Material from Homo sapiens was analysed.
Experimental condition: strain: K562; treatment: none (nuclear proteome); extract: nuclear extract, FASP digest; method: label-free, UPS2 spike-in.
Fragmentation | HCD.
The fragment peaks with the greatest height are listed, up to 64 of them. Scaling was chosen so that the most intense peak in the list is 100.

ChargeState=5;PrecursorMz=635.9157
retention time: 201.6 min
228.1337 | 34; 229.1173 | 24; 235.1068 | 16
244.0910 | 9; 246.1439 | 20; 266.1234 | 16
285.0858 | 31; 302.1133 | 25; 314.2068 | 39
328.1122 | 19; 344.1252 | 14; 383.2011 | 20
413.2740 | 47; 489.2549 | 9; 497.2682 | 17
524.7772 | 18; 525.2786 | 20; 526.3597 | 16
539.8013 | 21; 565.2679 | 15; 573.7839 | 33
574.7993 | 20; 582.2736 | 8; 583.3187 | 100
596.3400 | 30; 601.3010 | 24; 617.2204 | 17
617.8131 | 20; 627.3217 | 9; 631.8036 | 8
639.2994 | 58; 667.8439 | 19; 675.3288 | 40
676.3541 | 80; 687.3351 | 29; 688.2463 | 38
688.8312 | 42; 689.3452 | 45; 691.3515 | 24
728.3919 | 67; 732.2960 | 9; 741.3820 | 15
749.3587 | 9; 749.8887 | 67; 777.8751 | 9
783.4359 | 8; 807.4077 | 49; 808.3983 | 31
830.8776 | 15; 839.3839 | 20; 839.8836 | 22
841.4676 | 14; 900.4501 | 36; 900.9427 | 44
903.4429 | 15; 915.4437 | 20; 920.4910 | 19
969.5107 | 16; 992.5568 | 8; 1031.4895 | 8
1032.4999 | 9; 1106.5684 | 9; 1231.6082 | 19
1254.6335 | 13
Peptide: NPQTHLKDPDMVWDFWSLRPESLHQV [highly likely, 90%]
Modified residues: none | Molecular formula: C144H211N39O41S | Calculated mass: 3174.5345 Da | Precursor mass error: +2.4 ppm | Bond coverage: 11 of 25 | Protein match: Catalase (CAT, P04040) | Protein positions: 171-196 | Neutral mass: 3174.542 Da
Assignments:
m/z 583.3187: y(5)
m/z 676.3541: y(11)²⁺
m/z 749.8887: y(12)²⁺
m/z 639.2994: b(11)²⁺
m/z 807.4077: y(13)²⁺
m/z 688.8312: b(12)²⁺
m/z 900.4501: y(14)²⁺
m/z 228.1337: y(2)-H2O
m/z 573.7839: b(10)²⁺
m/z 302.1133: WD internal
m/z 691.3515: b(6)
m/z 229.1173: y(2)-NH3
m/z 839.8836: b(14)²⁺ 13C
m/z 539.8013: y(9)²⁺
m/z 574.7993: y(10)-NH3²⁺
m/z 383.2011: y(3)
m/z 246.1439: y(2)
m/z 839.3839: b(14)²⁺
m/z 667.8439: y(11)-NH3²⁺
m/z 328.1122: DPD internal
m/z 266.1234: HQ internal
m/z 741.3820: y(12)-NH3²⁺
m/z 565.2679: b(10)-NH3²⁺
m/z 830.8776: b(14)-NH3²⁺
m/z 344.1252: PDM internal